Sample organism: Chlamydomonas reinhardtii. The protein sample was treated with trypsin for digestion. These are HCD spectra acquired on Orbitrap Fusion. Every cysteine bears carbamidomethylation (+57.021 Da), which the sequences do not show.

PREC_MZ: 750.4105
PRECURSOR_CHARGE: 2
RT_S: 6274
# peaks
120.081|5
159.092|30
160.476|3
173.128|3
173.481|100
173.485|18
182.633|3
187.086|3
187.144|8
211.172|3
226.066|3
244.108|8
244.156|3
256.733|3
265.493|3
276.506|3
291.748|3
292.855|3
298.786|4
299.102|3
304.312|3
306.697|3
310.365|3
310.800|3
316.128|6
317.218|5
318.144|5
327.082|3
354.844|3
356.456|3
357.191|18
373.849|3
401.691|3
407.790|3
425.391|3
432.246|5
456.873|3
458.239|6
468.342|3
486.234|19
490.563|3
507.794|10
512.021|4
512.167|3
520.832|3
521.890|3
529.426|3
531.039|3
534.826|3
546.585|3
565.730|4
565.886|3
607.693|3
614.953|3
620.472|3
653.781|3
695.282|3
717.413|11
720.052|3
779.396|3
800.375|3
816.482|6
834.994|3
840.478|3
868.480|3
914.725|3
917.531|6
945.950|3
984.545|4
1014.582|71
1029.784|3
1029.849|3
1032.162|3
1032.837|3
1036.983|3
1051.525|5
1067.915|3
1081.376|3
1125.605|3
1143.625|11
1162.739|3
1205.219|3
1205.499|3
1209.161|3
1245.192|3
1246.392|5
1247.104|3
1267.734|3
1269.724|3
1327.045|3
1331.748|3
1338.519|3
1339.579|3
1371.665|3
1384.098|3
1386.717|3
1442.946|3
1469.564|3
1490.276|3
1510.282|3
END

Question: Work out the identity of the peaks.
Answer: y10 at 1014.582 | imm. W at 159.092 | b4 at 486.234 | b3 at 357.191 | y11 at 1143.625 | y7 at 717.413 | y10^2+ at 507.794 | a4 at 458.239 | y8 at 816.482 | y9 at 917.531 | y4 at 432.246 | y3 at 317.218 | y13 at 1386.717 | y11-H2O at 1125.605

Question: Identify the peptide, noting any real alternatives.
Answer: LGWEPTVTLADGLK
Est. probability: 0.99
Alternative assignments: none